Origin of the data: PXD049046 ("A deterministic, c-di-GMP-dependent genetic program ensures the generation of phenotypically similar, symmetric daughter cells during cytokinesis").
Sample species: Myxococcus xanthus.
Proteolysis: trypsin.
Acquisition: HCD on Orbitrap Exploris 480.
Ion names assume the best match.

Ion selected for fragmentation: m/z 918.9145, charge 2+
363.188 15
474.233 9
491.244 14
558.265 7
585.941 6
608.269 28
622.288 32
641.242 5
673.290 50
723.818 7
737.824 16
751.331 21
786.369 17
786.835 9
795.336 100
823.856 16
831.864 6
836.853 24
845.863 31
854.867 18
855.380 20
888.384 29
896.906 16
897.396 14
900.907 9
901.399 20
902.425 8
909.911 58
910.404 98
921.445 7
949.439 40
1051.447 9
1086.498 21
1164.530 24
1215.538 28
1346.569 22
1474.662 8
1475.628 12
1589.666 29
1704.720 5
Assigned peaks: {"795.336": "b13²⁺", "910.404": "precursor-NH3²⁺", "909.911": "precursor-H2O²⁺", "673.290": "b6", "949.439": "b8", "622.288": "y5", "845.863": "b14²⁺", "1589.666": "b13", "888.384": "y7", "1215.538": "b10", "608.269": "b10²⁺", "1164.530": "y9", "836.853": "b14-H2O²⁺", "1346.569": "b11", "1086.498": "b9", "751.331": "y6", "786.369": "b7", "737.824": "b12²⁺", "363.188": "y3", "491.244": "y4", "786.835": "b13-NH3²⁺", "1051.447": "y8", "1474.662": "b12", "921.445": "a8", "558.265": "b5"}
Sequence: TREGNDLYHEMQDTK
Assignment confidence: confident
Other candidates: none
PTMs: none
Elemental formula: C75H117N23O29S
Monoisotopic mass: 1835.8108 Da
Bonds covered: 10 of 14
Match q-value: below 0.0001
Source protein: ATP synthase subunit beta (atpD, Q1CX36)
Organism: Myxococcus xanthus
Order not shown by the fragments: T1-N5